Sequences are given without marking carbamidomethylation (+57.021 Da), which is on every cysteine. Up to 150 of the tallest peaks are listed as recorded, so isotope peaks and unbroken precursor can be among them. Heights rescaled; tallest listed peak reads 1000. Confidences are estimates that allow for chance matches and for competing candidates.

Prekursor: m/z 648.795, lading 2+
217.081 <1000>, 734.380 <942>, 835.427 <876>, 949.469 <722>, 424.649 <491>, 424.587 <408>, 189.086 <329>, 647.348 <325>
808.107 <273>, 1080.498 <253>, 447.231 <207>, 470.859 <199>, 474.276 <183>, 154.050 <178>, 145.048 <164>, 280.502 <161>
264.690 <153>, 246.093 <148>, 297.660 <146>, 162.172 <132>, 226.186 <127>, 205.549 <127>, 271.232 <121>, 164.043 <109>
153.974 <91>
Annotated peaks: y4 at 447.231; y7 +STV at 734.380; y8 +T at 835.427; y9 +N at 949.469; b2 +SE at 217.081; a2 at 189.086; internal MN at 246.093
Best hit: SEMNTSTVNSAR
Confidence: 90%
Mods: none; Monoisotopic mass: 1295.5776 Da; Precursor neutral mass: 1295.575 Da; Order not fixed by the main ion series: S1-E2, S6-V8, N9-R12

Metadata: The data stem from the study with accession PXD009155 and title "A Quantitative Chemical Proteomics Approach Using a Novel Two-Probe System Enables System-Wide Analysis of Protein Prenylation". Species in the dataset: Homo sapiens and Mus musculus. Proteolysis was carried out with trypsin. Instrument | Q Exactive.